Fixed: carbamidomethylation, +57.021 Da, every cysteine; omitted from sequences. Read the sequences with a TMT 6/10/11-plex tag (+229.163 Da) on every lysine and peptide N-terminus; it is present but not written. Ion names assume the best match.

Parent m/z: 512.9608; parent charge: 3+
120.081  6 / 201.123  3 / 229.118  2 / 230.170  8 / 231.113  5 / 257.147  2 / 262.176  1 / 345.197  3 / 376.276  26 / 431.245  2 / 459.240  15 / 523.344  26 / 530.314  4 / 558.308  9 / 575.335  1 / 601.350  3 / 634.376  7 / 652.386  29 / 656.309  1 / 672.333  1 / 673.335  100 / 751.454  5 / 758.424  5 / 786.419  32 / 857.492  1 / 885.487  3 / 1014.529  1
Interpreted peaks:
673.335  b4
786.419  b5
652.386  y3
523.344  y2
376.276  y1
459.240  b2
558.308  b3
230.170  intact tag
634.376  y3-H2O
120.081  imm(F)
751.454  y4
758.424  a5
530.314  a3
885.487  b6
345.197  b1
201.123  internal DL-CO
431.245  a2
229.118  internal DL
857.492  a6
656.309  b4-NH3
1014.529  b7
262.176  y2²⁺
Putative peptide: DNVDLVEFK
Probability correct: 99%
Theoretical neutral mass: 1535.8601 Da; Precursor mass error: +0.3 ppm; Explained intensity: 96%; Bond coverage: 8 of 8; From protein: Arylamine N-acetyltransferase 2 (Nat2, P50295); Protein positions: 248-256; Taxon: Mus musculus; Precursor neutral mass: 1535.861 Da

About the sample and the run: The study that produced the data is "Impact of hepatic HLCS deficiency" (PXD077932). The sample was sourced from Mus musculus. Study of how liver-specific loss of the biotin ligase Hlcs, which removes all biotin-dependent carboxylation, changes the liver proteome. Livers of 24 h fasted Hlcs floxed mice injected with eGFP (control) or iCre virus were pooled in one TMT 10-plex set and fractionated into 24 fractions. Conditions of this sample: run type: fraction series; material: liver; genotype: Hlcs floxed; time: 24 h fasted; tmt mix: eGFP-injected control and iCre-injected Hlcs liver knockout; fraction: 14. Proteolytic enzyme: trypsin. Which instrument and fragmentation? Orbitrap Fusion Lumos and HCD.